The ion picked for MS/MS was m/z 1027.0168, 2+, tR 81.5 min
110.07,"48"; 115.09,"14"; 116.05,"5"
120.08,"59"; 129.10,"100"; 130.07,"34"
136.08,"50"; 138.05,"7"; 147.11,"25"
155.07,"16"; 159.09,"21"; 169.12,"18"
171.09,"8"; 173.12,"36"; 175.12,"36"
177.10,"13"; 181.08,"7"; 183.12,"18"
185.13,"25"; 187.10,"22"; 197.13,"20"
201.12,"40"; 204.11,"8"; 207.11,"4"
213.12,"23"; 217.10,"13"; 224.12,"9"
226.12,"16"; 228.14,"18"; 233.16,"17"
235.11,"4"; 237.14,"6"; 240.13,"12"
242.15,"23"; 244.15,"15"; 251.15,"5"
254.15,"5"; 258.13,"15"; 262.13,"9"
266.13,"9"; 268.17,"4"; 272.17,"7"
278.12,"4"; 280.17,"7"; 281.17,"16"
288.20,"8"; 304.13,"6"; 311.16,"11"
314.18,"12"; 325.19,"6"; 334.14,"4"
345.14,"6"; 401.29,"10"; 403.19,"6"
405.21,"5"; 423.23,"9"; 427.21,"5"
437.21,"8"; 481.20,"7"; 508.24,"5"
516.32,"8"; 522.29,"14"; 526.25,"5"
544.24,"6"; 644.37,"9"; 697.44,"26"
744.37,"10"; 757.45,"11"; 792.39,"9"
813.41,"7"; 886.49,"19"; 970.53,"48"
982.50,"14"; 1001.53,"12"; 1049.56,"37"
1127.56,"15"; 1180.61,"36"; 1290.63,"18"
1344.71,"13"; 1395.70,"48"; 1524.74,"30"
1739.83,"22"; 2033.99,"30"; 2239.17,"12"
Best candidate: SIISQESQMYELQDLLR, 99%
Explained intensity: 26% | Bonds covered: 13 of 16 | Protein: Fibrinogen gamma chain (Fgg, A0AAD8GIE5) | Protein positions: 123-139 | Measured neutral mass: 2052.019 Da | Stretches of unproven order: S1-I2, S4-Q5, S7-Q8
Peak identities:
ion	m/z
y1	175.12
y2	288.20
y3	401.29
y4	516.32
y5	644.37
y6	757.45
y7	886.49
y8	1049.56
y9	1180.61
y11	1395.70
y12	1524.74
y14	1739.83
b2	201.12
y10-H2O	1290.63
imm Y	136.08

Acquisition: This sample is of Acipenser baerii origin. Seminal plasma by double centrifugation, 3 kDa concentration; TCEP reduction, MMTS alkylation, trypsin digestion, HLB desalting; Evosep One with C18 column, Orbitrap Exploris 480 DDA HCD, four MS1 ranges (350-600, 600-800, 800-1400, 350-1400 m/z). Sample details: material: seminal plasma; treatment: LH-RH injection. For digestion, trypsin was used. Data were collected on Orbitrap Exploris 480.